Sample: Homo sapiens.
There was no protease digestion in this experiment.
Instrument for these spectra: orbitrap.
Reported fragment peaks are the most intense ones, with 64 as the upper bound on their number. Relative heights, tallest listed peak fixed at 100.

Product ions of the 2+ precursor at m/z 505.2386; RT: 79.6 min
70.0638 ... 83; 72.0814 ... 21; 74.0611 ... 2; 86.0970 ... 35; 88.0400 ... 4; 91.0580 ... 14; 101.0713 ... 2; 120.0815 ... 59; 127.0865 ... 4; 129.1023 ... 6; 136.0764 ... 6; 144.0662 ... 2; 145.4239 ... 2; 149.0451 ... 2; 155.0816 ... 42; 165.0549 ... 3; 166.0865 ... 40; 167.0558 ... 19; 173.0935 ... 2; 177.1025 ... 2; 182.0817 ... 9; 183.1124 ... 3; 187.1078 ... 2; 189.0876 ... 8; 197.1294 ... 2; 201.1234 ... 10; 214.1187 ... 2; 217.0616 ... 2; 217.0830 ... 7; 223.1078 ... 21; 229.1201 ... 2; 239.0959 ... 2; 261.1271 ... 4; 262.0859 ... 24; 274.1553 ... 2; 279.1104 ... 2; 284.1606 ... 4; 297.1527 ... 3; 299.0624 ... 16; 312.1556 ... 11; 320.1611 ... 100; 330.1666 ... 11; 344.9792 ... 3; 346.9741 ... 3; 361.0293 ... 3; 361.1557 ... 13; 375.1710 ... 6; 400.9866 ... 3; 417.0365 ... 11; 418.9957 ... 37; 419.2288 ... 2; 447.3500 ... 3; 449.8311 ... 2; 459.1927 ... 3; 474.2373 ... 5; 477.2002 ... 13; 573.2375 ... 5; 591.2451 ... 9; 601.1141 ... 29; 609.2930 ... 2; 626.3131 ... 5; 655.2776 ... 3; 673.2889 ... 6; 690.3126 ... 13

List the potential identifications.
#1 DTIM[Oxidation]NVPGF, 99%

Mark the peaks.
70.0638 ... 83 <imm(P)>; 72.0814 ... 21 <imm(V)>; 74.0611 ... 2 <imm(T)>; 86.0970 ... 35 <imm(L/I)>; 88.0400 ... 4 <a1+>; 91.0580 ... 14 <n/a>; 101.0713 ... 2 <n/a>; 120.0815 ... 59 <imm(F)>; 127.0865 ... 4 <PG-CO internal>; 129.1023 ... 6 <n/a>; 136.0764 ... 6 <n/a>; 144.0662 ... 2 <n/a>; 145.4239 ... 2 <n/a>; 149.0451 ... 2 <n/a>; 155.0816 ... 42 <PG internal>; 165.0549 ... 3 <n/a>; 166.0865 ... 40 <y1+>; 167.0558 ... 19 <n/a>; 173.0935 ... 2 <n/a>; 177.1025 ... 2 <n/a>; 182.0817 ... 9 <n/a>; 183.1124 ... 3 <n/a>; 187.1078 ... 2 <n/a>; 189.0876 ... 8 <a2+>; 197.1294 ... 2 <VP internal>; 201.1234 ... 10 <n/a>; 214.1187 ... 2 <NV internal>; 217.0616 ... 2 <n/a>; 217.0830 ... 7 <b2+>; 223.1078 ... 21 <y2+>; 229.1201 ... 2 <n/a>; 239.0959 ... 2 <n/a>; 261.1271 ... 4 <IM[Oxidation] internal>; 262.0859 ... 24 <M[Oxidation]N internal>; 274.1553 ... 2 <n/a>; 279.1104 ... 2 <n/a>; 284.1606 ... 4 <n/a>; 297.1527 ... 3 <n/a>; 299.0624 ... 16 <n/a>; 312.1556 ... 11 <b3-H2O+>; 320.1611 ... 100 <y3+>; 330.1666 ... 11 <b3+>; 344.9792 ... 3 <n/a>; 346.9741 ... 3 <n/a>; 361.0293 ... 3 <n/a>; 361.1557 ... 13 <M[Oxidation]NV internal>; 375.1710 ... 6 <IM[Oxidation]N internal>; 400.9866 ... 3 <n/a>; 417.0365 ... 11 <n/a>; 418.9957 ... 37 <n/a>; 419.2288 ... 2 <y4+>; 447.3500 ... 3 <n/a>; 449.8311 ... 2 <n/a>; 459.1927 ... 3 <b4-H2O+>; 474.2373 ... 5 <IM[Oxidation]NV internal>; 477.2002 ... 13 <b4+>; 573.2375 ... 5 <b5-H2O+>; 591.2451 ... 9 <b5+>; 601.1141 ... 29 <n/a>; 609.2930 ... 2 <n/a>; 626.3131 ... 5 <b6-CH4SO+>; 655.2776 ... 3 <n/a>; 673.2889 ... 6 <b6-NH3+>; 690.3126 ... 13 <b6+>

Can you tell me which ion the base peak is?
The m/z 320.1611 peak is y3+, meaning the last 3 residues (PGF), charge 1+.

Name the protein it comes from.
Mitochondrial dynamics protein MIEF1 (MIEF1, Q9NQG6), residues 222 to 230.

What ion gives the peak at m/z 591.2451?
You are looking at b5+ at m/z 591.2451, which corresponds to the first 5 residues (DTIMN), charge 1+.

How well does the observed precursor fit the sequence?
Since the calculated m/z is 505.2366, the error works out to +4.0 ppm.